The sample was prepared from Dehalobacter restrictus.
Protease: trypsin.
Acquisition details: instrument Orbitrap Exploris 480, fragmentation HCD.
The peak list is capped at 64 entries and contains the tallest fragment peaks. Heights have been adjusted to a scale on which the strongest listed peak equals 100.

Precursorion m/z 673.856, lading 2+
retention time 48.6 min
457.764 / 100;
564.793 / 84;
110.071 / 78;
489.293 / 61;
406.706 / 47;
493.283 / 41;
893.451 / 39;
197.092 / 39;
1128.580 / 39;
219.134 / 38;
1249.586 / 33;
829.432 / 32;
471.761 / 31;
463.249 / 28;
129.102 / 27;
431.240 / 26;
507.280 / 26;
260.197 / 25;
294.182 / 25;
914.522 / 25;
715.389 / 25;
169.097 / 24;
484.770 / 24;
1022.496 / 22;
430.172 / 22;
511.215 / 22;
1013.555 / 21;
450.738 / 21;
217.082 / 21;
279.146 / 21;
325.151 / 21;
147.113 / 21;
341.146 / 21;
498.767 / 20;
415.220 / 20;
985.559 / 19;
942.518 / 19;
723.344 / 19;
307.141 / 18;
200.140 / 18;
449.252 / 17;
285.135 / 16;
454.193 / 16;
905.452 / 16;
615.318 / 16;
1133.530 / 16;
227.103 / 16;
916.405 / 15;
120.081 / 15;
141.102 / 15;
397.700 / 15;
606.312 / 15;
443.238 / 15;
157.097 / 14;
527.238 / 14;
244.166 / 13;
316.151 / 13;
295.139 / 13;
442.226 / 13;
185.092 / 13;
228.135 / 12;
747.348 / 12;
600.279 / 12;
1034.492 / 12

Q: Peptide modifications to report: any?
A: None to report.

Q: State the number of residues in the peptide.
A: Peptide length = 12 residues.

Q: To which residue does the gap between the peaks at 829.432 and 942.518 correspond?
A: Gap: 113.086 | Match: leucine or isoleucine (L/I) | Residue mass: 113.084

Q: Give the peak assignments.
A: y2 +TV (219.134); b4 (489.293); b6 +PE (715.389); b7 +N (829.432); b7^2+ (415.220); b8 +I (942.518); b8^2+ (471.761); b9 +A (1013.555); b9^2+ (507.280); b10 +D (1128.580); b10^2+ (564.793); b11^2+ +T (615.318); y3-H2O (316.151); b7-NH3^2+ (406.706); b8-NH3^2+ (463.249); b9-NH3^2+ (498.767); b11-H2O^2+ (606.312); a8 (914.522); a9 (985.559); internal PEN (341.146); Imm-F (120.081)

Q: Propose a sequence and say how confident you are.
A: RFGKPENIADTV, probability 99%

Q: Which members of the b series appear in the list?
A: b4, b6, b7, b8, b9, b10 and b11.

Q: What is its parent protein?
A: 3-oxoacyl-[acyl-carrier-protein] reductase (fabG, A0A857DLU7), residues 211 to 222.